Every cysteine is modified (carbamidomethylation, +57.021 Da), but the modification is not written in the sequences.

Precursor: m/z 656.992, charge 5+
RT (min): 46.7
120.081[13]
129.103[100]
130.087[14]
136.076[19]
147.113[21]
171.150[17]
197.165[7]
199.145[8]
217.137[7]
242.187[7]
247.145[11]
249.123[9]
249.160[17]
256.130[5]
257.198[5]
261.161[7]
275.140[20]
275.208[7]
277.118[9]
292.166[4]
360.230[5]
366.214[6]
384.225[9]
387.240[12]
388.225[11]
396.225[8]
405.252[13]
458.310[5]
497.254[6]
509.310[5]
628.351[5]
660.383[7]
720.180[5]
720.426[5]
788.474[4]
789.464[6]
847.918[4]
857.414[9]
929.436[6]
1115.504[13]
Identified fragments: [(147.113, "y1"), (275.208, "y2"), (292.166, "b2"), (405.252, "b3"), (660.383, "b6"), (788.474, "b7"), (129.103, "y1-H2O"), (130.087, "y1-NH3"), (257.198, "y2-H2O"), (509.310, "y9-NH3²⁺"), (275.140, "b2-NH3"), (387.240, "b3-H2O"), (388.225, "b3-NH3"), (256.130, "internal PGT"), (360.230, "internal IFV"), (384.225, "internal PGTK"), (628.351, "internal PGTKMI"), (120.081, "immonium F"), (136.076, "immonium Y")]
Rank 1: KYIPGTKMIFVGIKKKEERADLIAYLKK
Posterior probability: 0.60
Not ruled out: none of these (0.40)
Observed mass: 3279.924 Da

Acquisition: The material is from Homo sapiens. The proteins underwent trypsin digestion. For these spectra the fragmentation method was HCD.